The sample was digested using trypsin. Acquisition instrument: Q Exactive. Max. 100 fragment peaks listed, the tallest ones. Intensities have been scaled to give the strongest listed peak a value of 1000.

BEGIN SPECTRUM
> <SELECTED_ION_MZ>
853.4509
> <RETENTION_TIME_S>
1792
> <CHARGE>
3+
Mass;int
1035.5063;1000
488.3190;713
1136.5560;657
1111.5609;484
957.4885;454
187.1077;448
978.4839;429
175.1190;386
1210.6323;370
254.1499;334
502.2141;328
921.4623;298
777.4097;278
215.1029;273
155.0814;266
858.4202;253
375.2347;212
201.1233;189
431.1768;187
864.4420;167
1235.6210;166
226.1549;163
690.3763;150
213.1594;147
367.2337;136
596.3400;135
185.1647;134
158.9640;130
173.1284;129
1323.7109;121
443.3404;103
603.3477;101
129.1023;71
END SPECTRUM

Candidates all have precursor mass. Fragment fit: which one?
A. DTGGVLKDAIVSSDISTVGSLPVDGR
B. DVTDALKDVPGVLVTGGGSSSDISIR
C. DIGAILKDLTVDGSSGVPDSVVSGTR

The peptide is DVTDALKDVPGVLVTGGGSSSDISIR (B). b and y ion matches: 1 for A, 20 for B and 1 for C.

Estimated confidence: high
Interpreted peaks: {"int. PG": 155.0814, "int. VT-28": 173.1284, "y1": 175.1190, "int. VL-28": 185.1647, "a2": 187.1077, "int. VT": 201.1233, "int. VL": 213.1594, "b2": 215.1029, "int. VPG": 254.1499, "int. PGVL": 367.2337, "y3": 375.2347, "b4": 431.1768, "y4": 488.3190, "b5": 502.2141, "y5": 603.3477, "y6": 690.3763, "y7": 777.4097, "b8": 858.4202, "y8": 864.4420, "y9": 921.4623, "b9": 957.4885, "y10": 978.4839, "y11": 1035.5063, "b11": 1111.5609, "y12": 1136.5560, "b12": 1210.6323, "y13": 1235.6210, "b13": 1323.7109}